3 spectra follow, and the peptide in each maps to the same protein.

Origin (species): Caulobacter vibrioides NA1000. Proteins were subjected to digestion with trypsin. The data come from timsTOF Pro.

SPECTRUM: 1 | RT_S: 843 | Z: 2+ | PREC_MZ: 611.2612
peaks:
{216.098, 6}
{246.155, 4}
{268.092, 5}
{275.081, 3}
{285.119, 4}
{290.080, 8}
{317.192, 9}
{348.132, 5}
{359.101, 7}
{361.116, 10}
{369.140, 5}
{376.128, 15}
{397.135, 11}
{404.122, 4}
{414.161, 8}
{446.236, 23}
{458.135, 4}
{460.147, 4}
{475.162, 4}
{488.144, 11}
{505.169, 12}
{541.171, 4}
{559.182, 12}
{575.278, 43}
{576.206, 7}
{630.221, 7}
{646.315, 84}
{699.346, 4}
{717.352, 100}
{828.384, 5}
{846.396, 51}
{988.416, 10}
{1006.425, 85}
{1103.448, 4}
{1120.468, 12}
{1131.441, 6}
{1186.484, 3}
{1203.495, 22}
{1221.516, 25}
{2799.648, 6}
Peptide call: TNC[Carbamidomethyl]EAAEEAAR
How sure: secure
Peak assignments: y2 246.155 | y3 317.192 | y4 446.236 | y5 575.278 | y6 646.315 | y7 717.352 | y8 846.396 | y9 1006.425 | y10 1120.468 | b2 216.098 | b3 376.128 | b4 505.169 | b5 576.206 | y7-H2O 699.346 | y8-H2O 828.384 | y9-H2O 988.416 | y10-NH3 1103.448 | b3-NH3 359.101 | b4-NH3 488.144 | b5-NH3 559.182 | b6-NH3 630.221 | a3 348.132 | p 1221.516 | int(NC[Carbamidomethyl]) 275.081 | int(C[Carbamidomethyl]E) 290.080 | int(C[Carbamidomethyl]EA) 361.116 | int(NC[Carbamidomethyl]E) 404.122 | int(NC[Carbamidomethyl]EA) 475.162

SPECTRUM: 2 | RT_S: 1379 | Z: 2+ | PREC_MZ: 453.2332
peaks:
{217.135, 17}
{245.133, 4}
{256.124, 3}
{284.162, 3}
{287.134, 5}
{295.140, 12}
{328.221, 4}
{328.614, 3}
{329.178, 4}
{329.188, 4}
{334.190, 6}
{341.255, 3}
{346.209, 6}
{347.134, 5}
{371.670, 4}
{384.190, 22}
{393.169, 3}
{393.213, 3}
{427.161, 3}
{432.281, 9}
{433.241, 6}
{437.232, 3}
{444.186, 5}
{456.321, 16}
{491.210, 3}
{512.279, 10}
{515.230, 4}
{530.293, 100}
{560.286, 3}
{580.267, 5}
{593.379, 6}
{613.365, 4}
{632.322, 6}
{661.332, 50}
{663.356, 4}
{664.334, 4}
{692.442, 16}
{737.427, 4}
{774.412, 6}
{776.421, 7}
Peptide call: MLMPSQAK
How sure: secure
Peak assignments: y3 346.209 | y4 433.241 | y5 530.293 | y6 661.332 | y7 774.412 | b2 245.133 | y3-NH3 329.178 | y5-H2O 512.279 | a2 217.135 | int(SQA) 287.134 | int(PSQA) 384.190

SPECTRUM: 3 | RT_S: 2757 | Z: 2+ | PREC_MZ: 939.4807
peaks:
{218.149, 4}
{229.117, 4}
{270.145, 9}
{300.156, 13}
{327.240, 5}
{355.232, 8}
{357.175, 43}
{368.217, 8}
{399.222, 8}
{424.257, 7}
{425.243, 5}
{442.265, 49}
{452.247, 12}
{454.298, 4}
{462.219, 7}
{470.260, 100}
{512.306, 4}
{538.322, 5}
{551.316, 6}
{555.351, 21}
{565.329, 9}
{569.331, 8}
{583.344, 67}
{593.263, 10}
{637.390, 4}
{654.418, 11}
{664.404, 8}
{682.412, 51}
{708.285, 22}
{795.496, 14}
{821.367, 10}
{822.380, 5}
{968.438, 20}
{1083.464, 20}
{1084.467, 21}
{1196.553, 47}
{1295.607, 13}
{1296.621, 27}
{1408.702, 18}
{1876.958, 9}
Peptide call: DLAGLIVIDFIDMDEAK
How sure: secure
Peak assignments: y2 218.149 | y4 462.219 | y5 593.263 | y6 708.285 | y7 821.367 | y8 968.438 | y9 1083.464 | y10 1196.553 | y11 1295.607 | y12 1408.702 | b2 229.117 | b3 300.156 | b4 357.175 | b5 470.260 | b6 583.344 | b7 682.412 | b8 795.496 | b5-H2O 452.247 | b6-H2O 565.329 | b7-H2O 664.404 | a5 442.265 | a6 555.351 | a7 654.418 | int(LAGL) 355.232 | y9 iso1 1084.467

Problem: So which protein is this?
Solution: Ribonuclease E (rne, A0A0H3CAR6).

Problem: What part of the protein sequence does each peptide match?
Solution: MLMPSQAK (304-311), TNCEAAEEAAR (379-389), DLAGLIVIDFIDMDEAK (395-411).

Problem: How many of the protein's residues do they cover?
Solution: Of the 898 residues in the protein, the peptides cover 36, or 4%.